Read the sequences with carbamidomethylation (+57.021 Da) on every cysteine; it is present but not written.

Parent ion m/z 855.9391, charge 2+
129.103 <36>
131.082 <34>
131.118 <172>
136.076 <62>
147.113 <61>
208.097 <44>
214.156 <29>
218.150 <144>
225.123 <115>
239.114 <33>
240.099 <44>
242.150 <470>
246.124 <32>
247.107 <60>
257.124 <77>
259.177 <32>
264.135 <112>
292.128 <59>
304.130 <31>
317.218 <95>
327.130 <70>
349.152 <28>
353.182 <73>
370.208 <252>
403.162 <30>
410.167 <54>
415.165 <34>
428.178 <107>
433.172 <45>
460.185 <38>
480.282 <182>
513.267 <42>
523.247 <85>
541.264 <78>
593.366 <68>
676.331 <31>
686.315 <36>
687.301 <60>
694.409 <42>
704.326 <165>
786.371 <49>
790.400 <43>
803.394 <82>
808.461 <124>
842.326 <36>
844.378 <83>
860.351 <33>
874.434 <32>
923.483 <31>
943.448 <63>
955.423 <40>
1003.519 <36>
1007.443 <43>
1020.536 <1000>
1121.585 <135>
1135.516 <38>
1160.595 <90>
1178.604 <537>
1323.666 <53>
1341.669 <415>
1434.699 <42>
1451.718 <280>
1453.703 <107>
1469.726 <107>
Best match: LQQYGTPDNTLYVAK (99%)
Modifications: none
Elemental formula: C77H119N19O25
Calculated monoisotopic mass: 1709.8625 Da
Mass error: +0.7 ppm
Share of listed intensity explained: 76%
Backbone bonds with an ion: 13 of 14
Taxon: Trichoplusia ni
Termini: one end was not made by the enzyme
Stretches of unproven order: L1-Q2
Peak assignments:
129.103: y1-H2O
136.076: Y immonium
147.113: y1
214.156: a2
218.150: y2
225.123: b2-NH3
242.150: b2
257.124: int. QQ
264.135: int. QY-CO
292.128: int. QY
317.218: y3
327.130: int. PDN
349.152: int. QYG
353.182: b3-NH3
370.208: b3
428.178: int. TPDN
480.282: y4
541.264: int. PDNTL
593.366: y5
694.409: y6
704.326: int. PDNTLY
808.461: y7
923.483: y8
1003.519: y9-NH3
1020.536: y9
1121.585: y10
1160.595: y11-H2O
1178.604: y11
1323.666: y12-H2O
1341.669: y12
1451.718: y13-H2O
1469.726: y13

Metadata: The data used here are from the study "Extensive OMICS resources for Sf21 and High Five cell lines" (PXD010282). The study covers Spodoptera frugiperda and Trichoplusia ni. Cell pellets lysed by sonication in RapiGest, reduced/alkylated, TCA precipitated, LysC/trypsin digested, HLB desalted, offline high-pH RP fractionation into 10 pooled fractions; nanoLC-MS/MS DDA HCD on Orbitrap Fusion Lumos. The sample: strain: High Five; material: cells; extract: tryptic peptides, high pH reversed-phase prefractionated; method: MaxQuant Andromeda peak list, HCD FTMS. Proteins were subjected to digestion with trypsin. These are deconvoluted peaks, so an ion of higher charge, the precursor included, can appear at its 1+ m/z.